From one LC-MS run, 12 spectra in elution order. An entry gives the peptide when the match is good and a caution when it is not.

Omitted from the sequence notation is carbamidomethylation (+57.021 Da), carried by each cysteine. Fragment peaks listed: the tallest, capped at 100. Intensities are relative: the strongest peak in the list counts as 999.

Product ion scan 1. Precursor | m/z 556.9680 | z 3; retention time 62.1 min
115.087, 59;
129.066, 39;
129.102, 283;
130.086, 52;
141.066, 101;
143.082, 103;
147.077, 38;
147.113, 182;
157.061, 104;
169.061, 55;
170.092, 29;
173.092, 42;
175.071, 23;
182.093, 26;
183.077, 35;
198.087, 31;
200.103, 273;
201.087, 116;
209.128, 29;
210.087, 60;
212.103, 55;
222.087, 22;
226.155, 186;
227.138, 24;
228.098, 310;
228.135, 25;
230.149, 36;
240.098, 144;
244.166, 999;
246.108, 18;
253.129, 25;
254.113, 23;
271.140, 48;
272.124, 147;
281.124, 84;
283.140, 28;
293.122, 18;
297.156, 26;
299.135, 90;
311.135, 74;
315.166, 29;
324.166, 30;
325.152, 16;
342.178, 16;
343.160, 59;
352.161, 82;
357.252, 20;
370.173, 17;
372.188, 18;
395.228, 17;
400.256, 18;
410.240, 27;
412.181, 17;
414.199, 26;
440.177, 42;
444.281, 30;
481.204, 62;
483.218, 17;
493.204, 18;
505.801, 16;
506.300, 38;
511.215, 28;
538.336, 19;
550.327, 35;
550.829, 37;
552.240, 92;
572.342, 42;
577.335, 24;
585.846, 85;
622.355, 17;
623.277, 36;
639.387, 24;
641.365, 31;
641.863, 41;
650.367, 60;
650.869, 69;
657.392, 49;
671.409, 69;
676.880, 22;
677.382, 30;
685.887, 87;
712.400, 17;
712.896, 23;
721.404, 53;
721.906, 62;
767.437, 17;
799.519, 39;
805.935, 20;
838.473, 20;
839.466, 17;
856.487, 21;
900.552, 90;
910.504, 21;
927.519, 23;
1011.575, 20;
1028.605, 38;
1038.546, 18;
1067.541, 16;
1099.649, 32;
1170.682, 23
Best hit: S[-18.0106]SAAAEAAQTKVQSIPK
Match probability: 40%
Also possible: SS[-18.0106]AAAEAAQTKVQSIPK - 40%; something unlisted - 20%
Observed mass: 1667.882 Da
Peak labels for the first candidate:
AA-CO internal: 115.09
a2: 129.07
y1-H2O: 129.10
y1-NH3: 130.09
AA internal: 143.08
y1: 147.11
b2: 157.06
AE-CO internal: 173.09
AE-H2O internal: 183.08
a3: 200.10
AE internal: 201.09
b3-H2O: 210.09
y2-H2O: 226.16
y2-NH3: 227.14
b3: 228.10
VQ internal: 228.14
TK internal: 230.15
y2: 244.17
AAE-H2O internal: 254.11
a4: 271.14
AAE internal: 272.12
b4-H2O: 281.12
VQS-H2O internal: 297.16
b4: 299.14
VQS internal: 315.17
a5: 342.18
AAAE internal: 343.16
b5-H2O: 352.16
y3: 357.25
b5: 370.17
AAQT internal: 372.19
y7(2+): 400.26
y4: 444.28
b6-H2O: 481.20
y9-H2O(2+): 505.80
y9-NH3(2+): 506.30
y10(2+): 550.33
y10(2+) 13C: 550.83
b7-H2O: 552.24
y5: 572.34
y11-NH3(2+): 577.34
y11(2+): 585.85
b8-H2O: 623.28
y12-H2O(2+): 641.37
y12-H2O(2+) 13C: 641.86
y12(2+): 650.37
y12(2+) 13C: 650.87
y6: 671.41
y13-H2O(2+): 676.88
y13-H2O(2+) 13C: 677.38
y13(2+): 685.89
y14-H2O(2+): 712.40
y14-NH3(2+): 712.90
y14(2+): 721.40
y14(2+) 13C: 721.91
y8: 900.55
y9-NH3: 1011.58
y9: 1028.61
y10: 1099.65
y11: 1170.68

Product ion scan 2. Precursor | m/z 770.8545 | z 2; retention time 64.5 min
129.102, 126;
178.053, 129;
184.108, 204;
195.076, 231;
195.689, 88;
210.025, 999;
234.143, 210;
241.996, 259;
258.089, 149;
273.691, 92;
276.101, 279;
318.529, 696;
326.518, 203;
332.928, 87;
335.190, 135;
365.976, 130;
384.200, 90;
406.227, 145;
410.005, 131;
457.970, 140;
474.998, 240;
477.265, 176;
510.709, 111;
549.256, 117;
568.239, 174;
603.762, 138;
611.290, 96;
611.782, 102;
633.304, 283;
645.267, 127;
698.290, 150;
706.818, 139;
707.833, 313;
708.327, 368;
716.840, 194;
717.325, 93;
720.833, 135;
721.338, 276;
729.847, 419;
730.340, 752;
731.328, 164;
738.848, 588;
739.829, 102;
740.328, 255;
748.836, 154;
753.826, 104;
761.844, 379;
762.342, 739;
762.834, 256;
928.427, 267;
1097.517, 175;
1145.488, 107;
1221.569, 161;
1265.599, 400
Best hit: QM[+15.9949]PAPDVATVAATSK and a calcium ion in place of two protons (+37.947 Da), position not fixed by the fragments
Match probability: 90%
Observed mass: 1539.694 Da
Peak labels:
y1-H2O: 129.10
y2: 234.14
b2-H2O: 258.09
b2: 276.10
y3: 335.19
y4: 406.23
y5: 477.27
y11(2+): 549.26
y13(2+): 633.30
y14(2+): 706.82
parent-CH4SO(2+): 738.85
parent-H2O(2+): 761.84
parent-NH3(2+): 762.34
y11: 1097.52
y13: 1265.60

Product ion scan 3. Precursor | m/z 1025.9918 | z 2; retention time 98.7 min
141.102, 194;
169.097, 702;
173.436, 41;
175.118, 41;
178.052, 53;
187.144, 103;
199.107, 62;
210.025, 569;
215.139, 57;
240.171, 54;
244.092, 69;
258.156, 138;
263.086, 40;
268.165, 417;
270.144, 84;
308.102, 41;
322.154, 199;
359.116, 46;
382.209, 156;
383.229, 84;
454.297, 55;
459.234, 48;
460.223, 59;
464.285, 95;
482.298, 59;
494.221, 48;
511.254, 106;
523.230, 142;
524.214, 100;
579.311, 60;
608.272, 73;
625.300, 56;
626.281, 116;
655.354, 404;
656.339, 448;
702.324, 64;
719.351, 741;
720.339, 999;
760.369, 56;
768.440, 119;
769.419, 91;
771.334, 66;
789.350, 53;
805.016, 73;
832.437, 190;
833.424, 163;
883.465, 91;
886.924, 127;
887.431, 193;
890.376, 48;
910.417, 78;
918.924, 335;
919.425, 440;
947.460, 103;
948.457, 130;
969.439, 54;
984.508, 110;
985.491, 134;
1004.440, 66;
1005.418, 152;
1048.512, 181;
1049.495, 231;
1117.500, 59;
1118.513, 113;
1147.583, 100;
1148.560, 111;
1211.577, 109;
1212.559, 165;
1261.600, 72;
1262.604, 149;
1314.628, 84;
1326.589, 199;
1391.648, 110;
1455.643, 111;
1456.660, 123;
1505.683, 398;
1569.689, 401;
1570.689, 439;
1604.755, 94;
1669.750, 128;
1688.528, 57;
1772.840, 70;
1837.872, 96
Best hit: LTPAVNEN[+0.9840]YTDIPVSNM[+15.9949]R
Match probability: 55%
Also possible: LTPAVNENYTDIPVSN[+0.9840]M[+15.9949]R - 25%; something unlisted - 20%
Observed mass: 2049.969 Da
Peak labels for the first candidate:
y1: 175.12
a2: 187.14
b2: 215.14
y2-CH4SO: 258.16
PAV internal: 268.17
TPA internal: 270.14
y2: 322.15
PAVN internal: 382.21
b4: 383.23
y4-CH4SO: 459.23
b5-H2O: 464.29
b5: 482.30
PAVNE internal: 511.25
y4: 523.23
b6-NH3: 579.31
PAVNEN[+0.9840] internal: 626.28
y6-CH4SO: 655.35
y6-NH3: 702.32
y6: 719.35
y7-CH4SO: 768.44
y7: 832.44
y8-CH4SO: 883.47
y16-CH4SO(2+): 886.92
y16-CH4SO(2+) 13C: 887.43
y16-NH3(2+): 910.42
y16(2+): 918.92
y16(2+) 13C: 919.43
y8: 947.46
y17(2+): 969.44
y9-CH4SO: 984.51
y9: 1048.51
y10: 1211.58
y11-CH4SO: 1262.60
b12-H2O: 1314.63
y11: 1326.59
y12-CH4SO: 1391.65
y12: 1455.64
y13-CH4SO: 1505.68
y13: 1569.69
y13 13C: 1570.69
y14-CH4SO: 1604.76
y16-CH4SO: 1772.84

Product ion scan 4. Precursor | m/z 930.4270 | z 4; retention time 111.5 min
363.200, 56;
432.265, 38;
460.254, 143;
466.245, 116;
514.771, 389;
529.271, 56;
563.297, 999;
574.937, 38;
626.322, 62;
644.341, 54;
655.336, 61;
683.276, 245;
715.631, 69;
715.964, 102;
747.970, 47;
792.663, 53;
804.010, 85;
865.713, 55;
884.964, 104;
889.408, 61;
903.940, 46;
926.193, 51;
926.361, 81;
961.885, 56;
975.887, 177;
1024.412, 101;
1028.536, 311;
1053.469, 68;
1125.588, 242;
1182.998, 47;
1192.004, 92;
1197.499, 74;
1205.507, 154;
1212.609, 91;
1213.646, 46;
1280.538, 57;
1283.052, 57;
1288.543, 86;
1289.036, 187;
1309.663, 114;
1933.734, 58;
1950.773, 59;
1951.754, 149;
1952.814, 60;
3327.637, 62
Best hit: FAKCDFVGQPGFNDDDVPPPPAPSPPPSAASAAASAK plus a potassium ion in place of a proton (+37.956 Da), site not determined
Match probability: 40%
Also possible: something unlisted - 60%
Observed mass: 3717.679 Da
Peak labels:
PPPA internal: 363.20
PPPPA internal: 460.25
y11(2+): 466.25
y12(2+): 514.77
y13(2+): 563.30
y15(2+): 655.34
y20(2+): 884.96
b16(2+): 926.36
b17(2+): 975.89
b18(2+): 1024.41
y12: 1028.54
b9: 1053.47
y13: 1125.59
b22(2+): 1205.51
y14: 1212.61
b24-H2O(2+): 1288.54
b24-NH3(2+): 1289.04
y15: 1309.66
b17-NH3: 1933.73
b17: 1950.77

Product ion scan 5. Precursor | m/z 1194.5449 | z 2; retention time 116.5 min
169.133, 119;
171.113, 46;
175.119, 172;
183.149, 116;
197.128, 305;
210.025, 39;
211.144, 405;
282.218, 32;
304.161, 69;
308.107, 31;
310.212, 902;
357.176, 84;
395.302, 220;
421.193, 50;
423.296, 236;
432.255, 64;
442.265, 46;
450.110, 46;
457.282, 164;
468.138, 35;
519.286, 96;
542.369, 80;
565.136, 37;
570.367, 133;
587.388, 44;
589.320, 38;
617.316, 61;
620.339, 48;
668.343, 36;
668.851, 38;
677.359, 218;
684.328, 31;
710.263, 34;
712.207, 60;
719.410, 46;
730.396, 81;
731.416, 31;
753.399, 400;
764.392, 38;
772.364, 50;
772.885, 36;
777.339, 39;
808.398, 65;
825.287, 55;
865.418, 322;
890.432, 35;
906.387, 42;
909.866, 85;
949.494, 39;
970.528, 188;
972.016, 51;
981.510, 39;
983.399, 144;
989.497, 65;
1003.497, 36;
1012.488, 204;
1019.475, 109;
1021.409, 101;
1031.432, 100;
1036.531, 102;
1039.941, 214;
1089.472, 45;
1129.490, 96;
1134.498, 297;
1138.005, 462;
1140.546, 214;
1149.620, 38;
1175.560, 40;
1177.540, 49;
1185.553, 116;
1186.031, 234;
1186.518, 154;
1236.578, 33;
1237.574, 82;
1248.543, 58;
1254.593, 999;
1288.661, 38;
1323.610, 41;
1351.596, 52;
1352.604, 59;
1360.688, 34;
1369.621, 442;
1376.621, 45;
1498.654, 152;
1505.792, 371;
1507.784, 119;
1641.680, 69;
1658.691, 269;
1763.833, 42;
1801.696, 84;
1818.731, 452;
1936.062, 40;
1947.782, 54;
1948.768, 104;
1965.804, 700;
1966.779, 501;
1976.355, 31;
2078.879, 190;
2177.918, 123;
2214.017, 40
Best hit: IPVIFCCEN[+0.9840]NQFGMGTSKER
Match probability: 99%
Modified residues: deamidation on N9; Monoisotopic mass: 2387.0708 Da; Matched intensity: 75%; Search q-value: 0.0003; Observed mass: 2387.075 Da
Peak labels:
PV-CO internal: 169.13
y1: 175.12
a2: 183.15
PV internal: 197.13
b2: 211.14
a3: 282.22
y2: 304.16
FC internal: 308.11
b3: 310.21
a4: 395.30
IFC internal: 421.19
b4: 423.30
y3: 432.26
CCE internal: 450.11
PVIF internal: 457.28
FCC internal: 468.14
y4: 519.29
a5: 542.37
CCEN[+0.9840] internal: 565.14
b5: 570.37
PVIFC internal: 617.32
y5: 620.34
y6: 677.36
b6: 730.40
PVIFCC internal: 777.34
y7: 808.40
y8: 865.42
b7: 890.43
y15(2+): 909.87
y16(2+): 983.40
y9: 1012.49
b8: 1019.48
y17-NH3(2+): 1031.43
y17(2+): 1039.94
y18(2+): 1089.47
y19-NH3(2+): 1129.49
b9: 1134.50
y19(2+): 1138.01
y10: 1140.55
parent-H2O(2+): 1185.55
parent-NH3(2+): 1186.03
y11-H2O: 1236.58
y11-NH3: 1237.57
b10: 1248.54
y11: 1254.59
y12-H2O: 1351.60
y12-NH3: 1352.60
y12: 1369.62
y13: 1498.65
y14-NH3: 1641.68
y14: 1658.69
y15-NH3: 1801.70
y15: 1818.73
y16-H2O: 1947.78
y16-NH3: 1948.77
y16: 1965.80
y17: 2078.88
y18: 2177.92

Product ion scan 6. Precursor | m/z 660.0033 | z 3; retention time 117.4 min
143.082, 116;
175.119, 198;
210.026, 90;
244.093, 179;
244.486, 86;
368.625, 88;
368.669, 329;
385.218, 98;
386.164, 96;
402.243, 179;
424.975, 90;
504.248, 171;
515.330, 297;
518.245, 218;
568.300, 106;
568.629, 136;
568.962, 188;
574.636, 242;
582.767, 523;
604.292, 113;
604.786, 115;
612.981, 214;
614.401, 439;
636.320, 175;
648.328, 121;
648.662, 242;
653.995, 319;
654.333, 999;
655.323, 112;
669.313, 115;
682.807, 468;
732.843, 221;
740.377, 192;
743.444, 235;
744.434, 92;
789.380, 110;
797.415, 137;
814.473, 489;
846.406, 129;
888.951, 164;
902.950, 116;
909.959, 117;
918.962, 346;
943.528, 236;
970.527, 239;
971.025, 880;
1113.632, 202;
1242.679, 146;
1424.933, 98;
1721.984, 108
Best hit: unknown
Observed mass: 1976.988 Da

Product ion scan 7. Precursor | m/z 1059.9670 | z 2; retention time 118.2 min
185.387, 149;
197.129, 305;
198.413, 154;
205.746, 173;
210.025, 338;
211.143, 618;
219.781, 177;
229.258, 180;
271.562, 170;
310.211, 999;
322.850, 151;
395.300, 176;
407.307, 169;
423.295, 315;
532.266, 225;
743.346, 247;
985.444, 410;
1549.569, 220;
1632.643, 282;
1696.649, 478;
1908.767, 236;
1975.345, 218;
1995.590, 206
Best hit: IPVIFCCEN[+0.9840]NQFGM[+15.9949]GTSK
Match probability: 80%
Also possible: IPVIFCCENN[+0.9840]QFGM[+15.9949]GTSK - 5%
Observed mass: 2117.919 Da
Peak labels for the first candidate:
PV internal: 197.13
b2: 211.14
b3: 310.21
a4: 395.30
b4: 423.30
y7: 743.35
y9: 985.44
y13: 1549.57
y14-CH4SO: 1632.64
y14: 1696.65
y16: 1908.77

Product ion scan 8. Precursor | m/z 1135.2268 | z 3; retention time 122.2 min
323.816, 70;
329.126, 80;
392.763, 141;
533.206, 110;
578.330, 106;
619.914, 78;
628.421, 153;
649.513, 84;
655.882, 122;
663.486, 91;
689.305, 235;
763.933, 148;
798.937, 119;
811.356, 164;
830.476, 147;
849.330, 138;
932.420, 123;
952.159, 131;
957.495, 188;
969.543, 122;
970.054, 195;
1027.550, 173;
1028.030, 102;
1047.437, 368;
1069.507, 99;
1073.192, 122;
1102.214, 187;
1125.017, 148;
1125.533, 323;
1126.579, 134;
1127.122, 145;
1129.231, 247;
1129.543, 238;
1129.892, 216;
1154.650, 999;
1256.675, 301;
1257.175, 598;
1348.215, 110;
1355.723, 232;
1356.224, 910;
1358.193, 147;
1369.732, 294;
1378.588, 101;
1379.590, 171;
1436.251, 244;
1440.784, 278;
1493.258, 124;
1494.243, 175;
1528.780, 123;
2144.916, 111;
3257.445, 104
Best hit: VSCADCPTPYAKDLEVASQ[+0.9840]PQVSDVLAVARR
Match probability: 70%
Also possible: something unlisted - 30%
Observed mass: 3402.659 Da
Peak labels:
b3-H2O: 329.13
y7(2+): 392.76
b5: 533.21
y12(2+): 655.88
y14(2+): 763.93
y9-NH3: 969.54
y19(2+): 1027.55
y29(3+): 1073.19
y30(3+): 1102.21
y21(2+): 1127.12
parent-H2O(3+): 1129.23
parent-NH3(3+): 1129.54
y23(2+): 1257.18
y25(2+): 1356.22
y26(2+): 1436.25

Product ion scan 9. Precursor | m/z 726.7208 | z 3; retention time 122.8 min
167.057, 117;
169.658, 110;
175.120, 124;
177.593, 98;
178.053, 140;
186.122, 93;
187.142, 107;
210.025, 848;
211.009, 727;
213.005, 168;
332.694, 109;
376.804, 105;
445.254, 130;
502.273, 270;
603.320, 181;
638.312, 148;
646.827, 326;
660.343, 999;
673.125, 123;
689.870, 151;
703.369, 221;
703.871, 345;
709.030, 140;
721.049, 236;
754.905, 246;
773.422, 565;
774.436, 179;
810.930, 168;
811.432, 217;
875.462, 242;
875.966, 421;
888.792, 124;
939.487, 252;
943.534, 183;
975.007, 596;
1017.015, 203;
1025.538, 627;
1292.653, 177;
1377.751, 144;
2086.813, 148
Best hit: KTAQELNVSLEGIIGTGGGVGR, carrying a sodium ion in place of a proton (+21.982 Da) at an undetermined site
Match probability: 90%
Observed mass: 2177.141 Da
Peak labels:
y1: 175.12
y5: 445.25
y6: 502.27
y7: 603.32
b12-NH3(2+): 638.31
b12(2+): 646.83
y8: 660.34
b13(2+): 703.37
b13(2+) 13C: 703.87
parent-NH3(3+): 721.05
y9: 773.42
y17(2+): 810.93
y17(2+) 13C: 811.43
y18(2+): 875.46
y18(2+) 13C: 875.97
y19(2+): 939.49
y11: 943.53
y20(2+): 975.01
y21-NH3(2+): 1017.02
y21(2+): 1025.54
b12: 1292.65

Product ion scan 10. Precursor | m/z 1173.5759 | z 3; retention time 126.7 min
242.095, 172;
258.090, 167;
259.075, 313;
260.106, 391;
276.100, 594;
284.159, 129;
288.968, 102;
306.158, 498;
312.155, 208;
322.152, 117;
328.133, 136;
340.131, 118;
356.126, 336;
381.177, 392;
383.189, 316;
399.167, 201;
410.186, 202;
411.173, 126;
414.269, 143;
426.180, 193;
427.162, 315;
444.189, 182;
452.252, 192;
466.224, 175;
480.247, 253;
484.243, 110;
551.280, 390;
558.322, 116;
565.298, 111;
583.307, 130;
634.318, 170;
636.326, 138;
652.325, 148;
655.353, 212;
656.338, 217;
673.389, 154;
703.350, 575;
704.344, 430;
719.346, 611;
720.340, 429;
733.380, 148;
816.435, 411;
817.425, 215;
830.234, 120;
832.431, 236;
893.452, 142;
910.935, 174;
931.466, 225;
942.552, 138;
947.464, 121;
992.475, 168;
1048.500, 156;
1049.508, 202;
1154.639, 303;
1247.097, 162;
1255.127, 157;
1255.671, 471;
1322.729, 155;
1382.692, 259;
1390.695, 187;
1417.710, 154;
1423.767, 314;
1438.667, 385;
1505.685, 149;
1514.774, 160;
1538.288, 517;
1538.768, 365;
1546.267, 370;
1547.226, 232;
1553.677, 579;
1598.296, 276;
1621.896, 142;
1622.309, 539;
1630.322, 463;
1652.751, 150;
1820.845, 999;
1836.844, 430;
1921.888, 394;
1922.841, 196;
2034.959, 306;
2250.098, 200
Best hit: QM[+15.9949]PAPDVATVAATSKLTPAVN[+0.9840]ENYTDIPVSNMR
Match probability: 85%
Also possible: QM[+15.9949]PAPDVATVAATSKLTPAVNEN[+0.9840]YTDIPVSNMR - 5%
Modified residues: oxidation on M2 and deamidation on N21; Monoisotopic mass: 3517.7069 Da; Matched intensity: 44%; Observed mass: 3517.706 Da
Peak labels for the first candidate:
b2-H2O: 258.09
b2-NH3: 259.08
b2: 276.10
PVS internal: 284.16
y2: 306.16
PDV internal: 312.16
b3-NH3: 356.13
PAPD internal: 381.18
APDV internal: 383.19
b4-H2O: 426.18
b4-NH3: 427.16
b4: 444.19
PAPDVA internal: 551.28
PDVATV internal: 583.31
y6: 703.35
y7: 816.44
y16(2+): 910.94
y8: 931.47
y26(2+): 1382.69
y12: 1438.67
y13: 1553.68
y31(2+): 1622.31
y14: 1652.75
y16: 1820.85
y17: 1921.89
y18: 2034.96
y20: 2250.10

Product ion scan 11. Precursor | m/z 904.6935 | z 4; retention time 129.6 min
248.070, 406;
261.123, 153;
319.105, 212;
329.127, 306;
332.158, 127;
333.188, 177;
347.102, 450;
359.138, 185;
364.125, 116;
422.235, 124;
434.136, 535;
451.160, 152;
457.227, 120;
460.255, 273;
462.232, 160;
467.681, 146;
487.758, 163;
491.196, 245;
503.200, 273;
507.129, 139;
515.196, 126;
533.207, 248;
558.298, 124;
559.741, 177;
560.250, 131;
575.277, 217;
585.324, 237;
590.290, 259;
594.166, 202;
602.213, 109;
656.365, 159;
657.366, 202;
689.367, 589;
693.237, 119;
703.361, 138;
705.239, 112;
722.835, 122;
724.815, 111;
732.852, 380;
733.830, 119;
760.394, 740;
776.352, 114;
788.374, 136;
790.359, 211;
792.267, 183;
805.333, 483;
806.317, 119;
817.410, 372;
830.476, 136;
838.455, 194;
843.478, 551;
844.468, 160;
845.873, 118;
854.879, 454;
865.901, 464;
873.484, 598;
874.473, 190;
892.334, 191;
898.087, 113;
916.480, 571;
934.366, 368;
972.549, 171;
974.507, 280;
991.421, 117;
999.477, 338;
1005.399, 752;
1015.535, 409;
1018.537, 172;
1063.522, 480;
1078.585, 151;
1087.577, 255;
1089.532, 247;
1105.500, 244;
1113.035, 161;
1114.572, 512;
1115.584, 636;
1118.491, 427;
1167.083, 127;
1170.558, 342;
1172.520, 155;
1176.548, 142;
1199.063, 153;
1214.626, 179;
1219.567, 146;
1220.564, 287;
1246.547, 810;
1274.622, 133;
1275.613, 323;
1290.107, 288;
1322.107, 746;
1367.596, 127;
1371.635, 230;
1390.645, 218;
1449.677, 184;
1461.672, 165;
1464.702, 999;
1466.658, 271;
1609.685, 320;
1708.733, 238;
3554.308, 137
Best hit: AAYQPEM[+15.9949]YRRGDYIPGLQVDGMDVLAVQEGTR selected as M+1
Match probability: 90%
Modified residues: oxidation on M7; Monoisotopic mass: 3613.7294 Da; Matched intensity: 24%; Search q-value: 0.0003; Observed mass: 3614.745 Da (M+1 peak)
Peak labels:
y3: 333.19
y4: 462.23
y5: 590.29
y6: 689.37
y7: 760.39
b14(2+): 865.90
y8: 873.48
y9: 972.55
b17(2+): 999.48
b18(2+): 1063.52
y10: 1087.58
b19(2+): 1113.04
y22(2+): 1167.08
b20(2+): 1170.56
b21(2+): 1199.06
y12: 1275.61
b23(2+): 1322.11
b24(2+): 1371.64
y13: 1390.65

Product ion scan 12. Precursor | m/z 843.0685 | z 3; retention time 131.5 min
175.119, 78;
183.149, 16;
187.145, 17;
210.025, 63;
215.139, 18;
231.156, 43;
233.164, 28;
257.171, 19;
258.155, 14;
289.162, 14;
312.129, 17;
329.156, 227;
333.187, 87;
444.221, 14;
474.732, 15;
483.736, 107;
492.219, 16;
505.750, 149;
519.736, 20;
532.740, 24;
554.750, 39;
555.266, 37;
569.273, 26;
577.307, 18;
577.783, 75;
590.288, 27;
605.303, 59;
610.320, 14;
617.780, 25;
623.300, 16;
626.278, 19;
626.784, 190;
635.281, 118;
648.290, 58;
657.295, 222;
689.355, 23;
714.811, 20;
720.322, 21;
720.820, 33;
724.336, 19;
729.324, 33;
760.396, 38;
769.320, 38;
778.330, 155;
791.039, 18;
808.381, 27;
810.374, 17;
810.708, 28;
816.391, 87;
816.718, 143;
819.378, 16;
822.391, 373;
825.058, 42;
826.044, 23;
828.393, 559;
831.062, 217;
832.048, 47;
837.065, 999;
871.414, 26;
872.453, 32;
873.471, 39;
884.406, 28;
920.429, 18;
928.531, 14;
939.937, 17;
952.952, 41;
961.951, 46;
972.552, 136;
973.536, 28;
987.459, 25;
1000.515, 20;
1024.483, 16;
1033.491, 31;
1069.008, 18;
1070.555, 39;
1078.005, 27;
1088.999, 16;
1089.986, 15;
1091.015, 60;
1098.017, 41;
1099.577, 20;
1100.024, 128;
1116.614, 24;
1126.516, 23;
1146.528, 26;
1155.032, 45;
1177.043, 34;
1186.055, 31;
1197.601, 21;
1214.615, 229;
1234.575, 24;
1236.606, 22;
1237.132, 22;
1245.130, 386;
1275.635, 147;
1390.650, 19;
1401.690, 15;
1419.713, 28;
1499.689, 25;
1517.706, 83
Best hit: RGDYIPGLQVDGMDVLAVQEGTR with a calcium ion in place of two protons (+37.947 Da); the site is not settled
Match probability: 90%
Observed mass: 2526.184 Da
Peak labels:
y1: 175.12
y2-H2O: 258.16
b3-NH3: 312.13
b3: 329.16
y3: 333.19
y4-H2O: 444.22
b4: 492.22
a5: 577.31
y5: 590.29
b5: 605.30
b11-H2O(2+): 617.78
b11(2+): 626.78
y6: 689.36
y13(2+): 714.81
b13(2+): 720.82
y7: 760.40
b14-H2O(2+): 769.32
b14(2+): 778.33
y22(3+): 791.04
parent-H2O(3+): 837.07
b8: 872.45
y8: 873.47
b16(2+): 884.41
y18-H2O(2+): 952.95
y18(2+): 961.95
y9: 972.55
b9: 1000.52
b19-H2O(2+): 1024.48
b19(2+): 1033.49
y10-NH3: 1070.56
b20-H2O(2+): 1089.00
y20-H2O(2+): 1091.02
b20(2+): 1098.02
b10: 1099.58
y20(2+): 1100.02
b21(2+): 1126.52
b22(2+): 1177.04
y22(2+): 1186.06
y12: 1275.64

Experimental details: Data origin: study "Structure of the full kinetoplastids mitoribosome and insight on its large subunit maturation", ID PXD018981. Species in the dataset: Leishmania tarentolae and Trypanosoma cruzi cruzi. The digest was prepared with trypsin. Spectrometer: Q Exactive.